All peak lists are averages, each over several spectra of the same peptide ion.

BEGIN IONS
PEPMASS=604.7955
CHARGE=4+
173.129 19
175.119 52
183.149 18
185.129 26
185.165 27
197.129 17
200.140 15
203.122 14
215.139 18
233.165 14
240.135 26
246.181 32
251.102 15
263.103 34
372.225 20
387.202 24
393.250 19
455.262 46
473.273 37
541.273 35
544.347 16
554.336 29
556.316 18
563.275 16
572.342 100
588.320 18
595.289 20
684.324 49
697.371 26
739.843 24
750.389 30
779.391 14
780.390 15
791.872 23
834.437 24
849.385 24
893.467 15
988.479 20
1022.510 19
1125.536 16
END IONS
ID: KGSVTVFDSQGNAHDMSVYFVK (prob. 99%)
Matched intensity: 55%; Backbone bonds with an ion: 11 of 21; Source protein: Flagellar hook protein FlgE (flgE, P75937); Position in protein: 181-202; Taxon: Escherichia coli
Peak labels: 197.129 y(3)²⁺, 246.181 y(2), 263.103 internal FD, 372.225 b(4), 393.250 y(3), 455.262 b(5)-H2O, 473.273 b(5), 544.347 a(6), 554.336 b(6)-H2O, 556.316 y(4), 563.275 y(9)²⁺, 572.342 b(6), 684.324 y(12)²⁺, 739.843 y(13)-NH3²⁺, 791.872 y(14)²⁺, 834.437 b(8), 849.385 y(15)²⁺, 988.479 y(8), 1125.536 y(9)

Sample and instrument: Sample species: Escherichia coli. Fragmented using HCD.